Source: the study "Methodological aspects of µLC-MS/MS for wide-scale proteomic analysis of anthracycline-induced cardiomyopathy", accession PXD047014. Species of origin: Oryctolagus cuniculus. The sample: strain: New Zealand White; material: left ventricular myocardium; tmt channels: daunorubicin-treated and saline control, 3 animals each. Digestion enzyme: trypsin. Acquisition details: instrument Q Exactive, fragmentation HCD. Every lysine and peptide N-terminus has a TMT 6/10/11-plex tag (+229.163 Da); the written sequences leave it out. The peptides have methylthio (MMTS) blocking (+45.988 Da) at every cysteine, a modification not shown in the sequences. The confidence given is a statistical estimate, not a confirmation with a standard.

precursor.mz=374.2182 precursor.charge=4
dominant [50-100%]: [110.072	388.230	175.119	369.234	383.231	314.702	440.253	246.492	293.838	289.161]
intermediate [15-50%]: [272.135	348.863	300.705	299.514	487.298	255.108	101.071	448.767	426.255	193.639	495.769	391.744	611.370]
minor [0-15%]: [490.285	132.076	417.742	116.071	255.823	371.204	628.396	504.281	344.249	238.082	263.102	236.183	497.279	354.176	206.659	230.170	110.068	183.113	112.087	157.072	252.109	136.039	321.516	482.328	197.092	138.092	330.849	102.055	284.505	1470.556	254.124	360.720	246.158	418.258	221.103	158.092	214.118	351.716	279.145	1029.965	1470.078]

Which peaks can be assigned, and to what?
110.072 imm. H, 388.230 y3, 175.119 y1, 383.231 b4^2, 314.702 b3^2, 440.253 b5^2, 293.838 b5^3, 289.161 y2, 272.135 y2-NH3, 487.298 y4, 101.071 imm. Q, 193.639 b1^2, 495.769 b6-NH3^2, 611.370 b3-NH3, 255.823 b4^3, 371.204 y3-NH3, 628.396 b3, 504.281 b6^2, 230.170 whole tag, 112.087 imm. R-NH3, 252.109 int HN, 482.328 b2-NH3, 102.055 imm. E, 158.092 y1-NH3, 214.118 int VN

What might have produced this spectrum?
1. RIEHNQVVNR [very strong]

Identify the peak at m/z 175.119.
Ion: y1. m/z: 175.119. Corresponds to the last residue (R), charge 1+.

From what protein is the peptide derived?
Thymopoietin (TMPO, G1T3V5), residues 249 to 258.

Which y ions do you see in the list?
y1, y2, y3 and y4.